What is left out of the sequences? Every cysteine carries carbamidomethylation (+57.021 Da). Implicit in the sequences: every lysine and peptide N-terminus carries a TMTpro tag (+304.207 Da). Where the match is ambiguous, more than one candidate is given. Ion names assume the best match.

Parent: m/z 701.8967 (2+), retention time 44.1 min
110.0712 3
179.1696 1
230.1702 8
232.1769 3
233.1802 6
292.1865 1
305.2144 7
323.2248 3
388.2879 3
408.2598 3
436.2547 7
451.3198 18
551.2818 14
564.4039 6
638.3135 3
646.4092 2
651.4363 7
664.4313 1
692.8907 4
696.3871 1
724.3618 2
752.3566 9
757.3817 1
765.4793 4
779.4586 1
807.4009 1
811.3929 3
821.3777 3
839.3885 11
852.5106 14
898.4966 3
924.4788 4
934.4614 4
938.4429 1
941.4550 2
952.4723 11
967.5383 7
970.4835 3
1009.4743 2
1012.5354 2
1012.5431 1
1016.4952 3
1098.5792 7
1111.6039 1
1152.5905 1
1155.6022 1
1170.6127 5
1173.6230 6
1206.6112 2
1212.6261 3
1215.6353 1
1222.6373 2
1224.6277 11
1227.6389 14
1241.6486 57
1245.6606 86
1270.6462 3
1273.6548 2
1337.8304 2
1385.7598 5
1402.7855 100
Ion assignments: 451.3198 = y1 | 564.4039 = y2 | 651.4363 = y3 | 765.4793 = y4 | 852.5106 = y5 | 967.5383 = y6 | 436.2547 = b1 | 551.2818 = b2 | 638.3135 = b3 | 752.3566 = b4 | 839.3885 = b5 | 952.4723 = b6 | 821.3777 = b5-H2O | 934.4614 = b6-H2O | 408.2598 = a1 | 724.3618 = a4 | 811.3929 = a5 | 924.4788 = a6 | 692.8907 = precursor-H2O(2+) | 1402.7855 = precursor | 305.2144 = whole tag
Suggested sequence: MDSNSLK
Confidence: confident, 99%
Elemental formula: C47[13C]14H105N11[15N]4O19S; Matched intensity: 48%; Bonds covered: 6 of 6; Protein: G protein-regulated inducer of neurite outgrowth 1 (Gprin1, A0A8I6AJM0); Taxon: Rattus norvegicus; Residues whose order the peaks leave open: none

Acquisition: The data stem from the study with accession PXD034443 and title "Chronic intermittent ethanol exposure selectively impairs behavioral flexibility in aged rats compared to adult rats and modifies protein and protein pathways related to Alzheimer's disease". The sample was obtained from Rattus norvegicus. Sample details: material: hippocampus; time: aged (70 weeks old at start); tmt mix: ethanol gavage and water gavage rats; fraction: 4. Peptides were generated by digestion with trypsin. Instrument used: Q Exactive HF.